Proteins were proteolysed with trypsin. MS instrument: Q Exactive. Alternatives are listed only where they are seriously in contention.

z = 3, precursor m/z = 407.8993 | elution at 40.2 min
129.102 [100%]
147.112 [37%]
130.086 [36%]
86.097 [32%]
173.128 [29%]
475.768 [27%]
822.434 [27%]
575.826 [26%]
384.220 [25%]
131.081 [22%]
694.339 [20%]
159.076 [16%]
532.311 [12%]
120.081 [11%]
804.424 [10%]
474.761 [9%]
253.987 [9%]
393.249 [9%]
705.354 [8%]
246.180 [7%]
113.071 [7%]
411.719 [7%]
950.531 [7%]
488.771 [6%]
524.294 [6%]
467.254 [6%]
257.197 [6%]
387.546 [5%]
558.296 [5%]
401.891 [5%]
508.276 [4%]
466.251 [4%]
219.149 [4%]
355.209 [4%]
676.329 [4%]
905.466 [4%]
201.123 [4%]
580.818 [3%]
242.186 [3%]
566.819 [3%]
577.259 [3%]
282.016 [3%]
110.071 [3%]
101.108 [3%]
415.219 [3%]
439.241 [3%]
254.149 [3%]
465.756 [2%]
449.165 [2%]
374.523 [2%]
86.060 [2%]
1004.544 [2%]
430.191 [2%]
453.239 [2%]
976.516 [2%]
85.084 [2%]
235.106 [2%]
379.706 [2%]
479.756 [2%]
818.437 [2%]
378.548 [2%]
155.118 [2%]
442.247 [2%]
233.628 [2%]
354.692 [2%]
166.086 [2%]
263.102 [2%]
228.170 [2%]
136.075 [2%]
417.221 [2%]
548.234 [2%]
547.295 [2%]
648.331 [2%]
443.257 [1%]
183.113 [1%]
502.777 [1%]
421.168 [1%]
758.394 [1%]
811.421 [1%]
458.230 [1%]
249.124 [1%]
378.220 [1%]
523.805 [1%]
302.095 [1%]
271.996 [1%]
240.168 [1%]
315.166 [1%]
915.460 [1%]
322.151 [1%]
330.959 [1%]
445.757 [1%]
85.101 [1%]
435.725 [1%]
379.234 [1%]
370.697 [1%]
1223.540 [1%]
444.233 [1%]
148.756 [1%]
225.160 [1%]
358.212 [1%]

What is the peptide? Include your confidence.
ASIKKGEDFVK
Certainty: high
Next best: none found

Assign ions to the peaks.
y1-18 = 129.102 | y1 = 147.112 | y1-17 = 130.086 | immonium L/I = 86.097 | int SI-28 = 173.128 | y8(2+) = 475.768 | y7 = 822.434 | y10(2+) = 575.826 | y10(3+) = 384.220 | a2 = 131.081 | y6 = 694.339 | b2 = 159.076 | y9(2+) = 532.311 | immonium F = 120.081 | y7-18 = 804.424 | y3 = 393.249 | y2 = 246.180 | y7(2+) = 411.719 | y8 = 950.531 | y8-17(2+) = 467.254 | int KK = 257.197 | prec-18(3+) = 401.891 | y4 = 508.276 | y9(3+) = 355.209 | y6-18 = 676.329 | int SI = 201.123 | int IK = 242.186 | y10-18(2+) = 566.819 | immonium K = 101.108 | b8(2+) = 415.219 | b3-18 = 254.149 | int GEDF = 449.165 | int KGED = 430.191 | b9 = 976.516 | int DF-28 = 235.106 | b9-18(2+) = 479.756 | int DF = 263.102 | y2-18 = 228.170 | int KKGE = 443.257 | int SI-18 = 183.113 | b8-18 = 811.421 | int KGE = 315.166